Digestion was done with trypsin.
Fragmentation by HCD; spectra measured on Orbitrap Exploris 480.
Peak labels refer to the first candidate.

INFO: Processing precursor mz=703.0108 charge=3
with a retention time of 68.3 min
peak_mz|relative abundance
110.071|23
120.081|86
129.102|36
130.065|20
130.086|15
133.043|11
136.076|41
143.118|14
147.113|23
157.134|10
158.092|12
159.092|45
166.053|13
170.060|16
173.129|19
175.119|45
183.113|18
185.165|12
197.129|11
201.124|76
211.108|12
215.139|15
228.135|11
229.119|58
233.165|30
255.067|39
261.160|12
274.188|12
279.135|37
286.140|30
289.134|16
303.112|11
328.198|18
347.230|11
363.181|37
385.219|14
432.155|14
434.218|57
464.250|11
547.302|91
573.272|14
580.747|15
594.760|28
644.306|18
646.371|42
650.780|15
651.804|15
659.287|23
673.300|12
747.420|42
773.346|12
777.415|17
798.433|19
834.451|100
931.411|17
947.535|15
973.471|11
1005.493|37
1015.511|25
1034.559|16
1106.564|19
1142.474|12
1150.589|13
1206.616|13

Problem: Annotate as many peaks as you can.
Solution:
y1: 175.119
y3: 363.181
y4: 434.218
y5: 547.302
y6: 646.371
y7: 747.420
y8: 834.451
y9: 947.535
y10: 1034.559
y12: 1206.616
b2: 229.119
b5: 573.272
b6: 644.306
b7: 773.346
y1-NH3: 158.092
y2-NH3: 289.134
b2-H2O: 211.108
b11-H2O: 1142.474
a2: 201.124
internal C[Carbamidomethyl]AA: 303.112
internal C[Carbamidomethyl]AAE: 432.155
Imm-C(cam): 133.043

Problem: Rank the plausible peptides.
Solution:
#1 EVIC[Carbamidomethyl]AAEQGDSLSTVLAGMR (near certain, 99%)

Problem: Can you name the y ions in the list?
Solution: y1, y3, y4, y5, y6, y7, y8, y9, y10 and y12.

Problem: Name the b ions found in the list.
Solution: b2, b5, b6 and b7.